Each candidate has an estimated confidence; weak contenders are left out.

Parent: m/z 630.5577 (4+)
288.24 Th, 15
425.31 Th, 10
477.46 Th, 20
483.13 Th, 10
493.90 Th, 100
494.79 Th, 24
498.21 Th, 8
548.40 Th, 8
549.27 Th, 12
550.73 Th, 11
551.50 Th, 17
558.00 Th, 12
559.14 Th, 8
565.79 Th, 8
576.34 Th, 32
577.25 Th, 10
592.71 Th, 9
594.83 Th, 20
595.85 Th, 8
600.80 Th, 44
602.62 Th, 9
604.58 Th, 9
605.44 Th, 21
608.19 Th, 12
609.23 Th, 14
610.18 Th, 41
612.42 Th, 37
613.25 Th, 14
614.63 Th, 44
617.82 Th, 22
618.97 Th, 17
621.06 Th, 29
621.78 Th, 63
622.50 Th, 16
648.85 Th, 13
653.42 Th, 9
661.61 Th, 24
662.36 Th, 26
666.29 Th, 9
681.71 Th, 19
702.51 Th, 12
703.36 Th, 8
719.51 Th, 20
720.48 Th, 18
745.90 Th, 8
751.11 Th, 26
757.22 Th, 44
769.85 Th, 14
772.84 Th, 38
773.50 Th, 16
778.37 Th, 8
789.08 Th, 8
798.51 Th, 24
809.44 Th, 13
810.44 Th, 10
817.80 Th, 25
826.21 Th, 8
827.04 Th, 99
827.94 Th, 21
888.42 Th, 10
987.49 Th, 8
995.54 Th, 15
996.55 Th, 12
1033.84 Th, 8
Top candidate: HIILVGSM[Oxidation]GGTDPNHHLNSFGN[Deamidated]GK, 70%; alternatively HIILVGSM[Oxidation]GGTDPNHHLN[Deamidated]SFGNGK, 20%; alternatively HIILVGSM[Oxidation]GGTDPN[Deamidated]HHLNSFGNGK, 10%
From protein: NAD(P)-binding domain-containing protein (KP509_09G003700, A0A8T2TXJ9)
Residues: 129-152
Taxon: Ceratopteris richardii
Assigned peaks (top candidate):
* 827.04 = y16^2
* 600.80 = y17^3
* 757.22 = y22^3
* 610.18 = y6
* 772.84 = b22^3
* 576.34 = b5
* 798.51 = y15^2
* 719.51 = y13^2 or y21^3
* 477.46 = b4
* 773.50 = b15^2
* 769.85 = y14^2
* 648.85 = y19^3
* 702.51 = b7-H2O
* 577.25 = b5 isotope

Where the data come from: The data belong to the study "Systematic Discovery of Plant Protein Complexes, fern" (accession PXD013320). Biological source: Ceratopteris richardii. Recorded for this sample: run type: fraction series; material: frond extract; extract: native extract, size exclusion chromatography. Peptides were generated by digestion with trypsin. Data acquired on Orbitrap Fusion. Fragment tolerance: 0.5 m/z.